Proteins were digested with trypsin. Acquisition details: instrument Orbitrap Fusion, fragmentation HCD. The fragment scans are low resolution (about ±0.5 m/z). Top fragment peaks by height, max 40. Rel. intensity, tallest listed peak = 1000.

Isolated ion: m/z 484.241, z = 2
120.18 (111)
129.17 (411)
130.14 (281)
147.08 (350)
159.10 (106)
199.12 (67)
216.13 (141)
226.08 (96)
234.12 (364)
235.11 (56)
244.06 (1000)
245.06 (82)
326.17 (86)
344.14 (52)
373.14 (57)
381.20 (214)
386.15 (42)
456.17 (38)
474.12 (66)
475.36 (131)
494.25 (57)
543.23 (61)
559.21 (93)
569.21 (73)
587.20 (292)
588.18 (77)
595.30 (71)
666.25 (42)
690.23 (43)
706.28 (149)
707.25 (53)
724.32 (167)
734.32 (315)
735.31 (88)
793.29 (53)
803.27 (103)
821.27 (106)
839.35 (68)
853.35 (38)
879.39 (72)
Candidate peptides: {"[Carbamyl]-AEETIFSK": "85%"}
Modifications: carbamylation on the N-terminus | Formula: C42H66N10O16 | Matched intensity: 81% | Bonds covered: 7 of 7 | Order not shown by the fragments: none
What each peak is: 244.06 b2, 129.17 y1-H2O, 234.12 y2, 147.08 y1, 734.32 b6, 587.20 b5, 381.20 y3, 724.32 y6, 706.28 a6 or y6-H2O, 216.13 a2 or y2-H2O, 475.36 parent-H2O^2, 120.18 F immonium, 821.27 b7, 803.27 b7-H2O, 226.08 b2-H2O, 559.21 a5, 735.31 b6 M+1, 588.18 b5 M+1, 569.21 b5-H2O, 595.30 y5, 474.12 b4, 494.25 y4, 373.14 b3, 793.29 a7, 853.35 y7, 456.17 b4-H2O